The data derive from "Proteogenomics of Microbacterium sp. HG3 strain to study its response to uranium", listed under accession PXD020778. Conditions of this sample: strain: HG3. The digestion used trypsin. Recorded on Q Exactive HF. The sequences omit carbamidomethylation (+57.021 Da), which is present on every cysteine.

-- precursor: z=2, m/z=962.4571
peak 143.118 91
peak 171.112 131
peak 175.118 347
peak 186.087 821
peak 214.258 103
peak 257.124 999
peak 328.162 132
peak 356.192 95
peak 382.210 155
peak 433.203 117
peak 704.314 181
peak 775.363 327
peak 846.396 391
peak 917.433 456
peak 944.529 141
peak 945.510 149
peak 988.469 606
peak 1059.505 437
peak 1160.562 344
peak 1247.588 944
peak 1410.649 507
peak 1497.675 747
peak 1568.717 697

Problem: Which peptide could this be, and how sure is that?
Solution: GQAVASYSTAAAAAAAEEER (confidence 99%)

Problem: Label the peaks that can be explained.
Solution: y1 at 175.118; y3 at 433.203; y6 at 704.314; y7 at 775.363; y8 at 846.396; y9 at 917.433; y10 at 988.469; y11 at 1059.505; y12 at 1160.562; y13 at 1247.588; y14 at 1410.649; y15 at 1497.675; y16 at 1568.717; b2 at 186.087; b3 at 257.124; b4 at 356.192; AV-28 internal at 143.118; AV internal at 171.112

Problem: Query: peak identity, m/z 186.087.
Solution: m/z 186.087 is b2: the first 2 residues (GQ), charge 1+.

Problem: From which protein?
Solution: Histidine kinase (MLI01_11930, A0A4Y4B3I9, Microbacterium maritypicum), residues 208 to 227 (shared; other genes: 3).